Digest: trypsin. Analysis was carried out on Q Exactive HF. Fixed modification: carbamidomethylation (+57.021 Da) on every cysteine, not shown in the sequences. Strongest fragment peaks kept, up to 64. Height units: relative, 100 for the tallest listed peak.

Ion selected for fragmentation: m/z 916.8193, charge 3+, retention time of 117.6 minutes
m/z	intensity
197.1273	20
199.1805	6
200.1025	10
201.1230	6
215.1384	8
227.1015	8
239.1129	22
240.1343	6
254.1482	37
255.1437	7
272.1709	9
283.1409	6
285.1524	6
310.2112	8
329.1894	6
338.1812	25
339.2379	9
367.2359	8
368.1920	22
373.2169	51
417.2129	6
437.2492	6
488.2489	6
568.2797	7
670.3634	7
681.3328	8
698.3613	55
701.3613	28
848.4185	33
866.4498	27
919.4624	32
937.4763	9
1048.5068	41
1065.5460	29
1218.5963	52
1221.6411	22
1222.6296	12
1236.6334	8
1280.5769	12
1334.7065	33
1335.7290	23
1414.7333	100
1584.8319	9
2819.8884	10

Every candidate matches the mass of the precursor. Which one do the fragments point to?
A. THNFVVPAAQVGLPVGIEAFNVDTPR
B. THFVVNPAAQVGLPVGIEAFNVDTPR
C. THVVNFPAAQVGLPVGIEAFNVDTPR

Selected: C, THVVNFPAAQVGLPVGIEAFNVDTPR.

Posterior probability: 99%
Peak labels:
y2 272.1709
y3 373.2169
y4 488.2489
y6 701.3613
y7 848.4185
y8 919.4624
y9 1048.5068
y11 1218.5963
y13 1414.7333
y15 1584.8319
b2 239.1129
b3 338.1812
b4 437.2492
b6 698.3613
b8 866.4498
b9 937.4763
b10 1065.5460
b12 1221.6411
b13 1334.7065
y2-NH3 255.1437
y5-H2O++ 285.1524
b6-NH3 681.3328
a6 670.3634
internal PV 197.1273
internal AQ 200.1025
internal PAA 240.1343
internal PVG 254.1482
internal LPV 310.2112
internal VGLP 367.2359
internal PAAQ 368.1920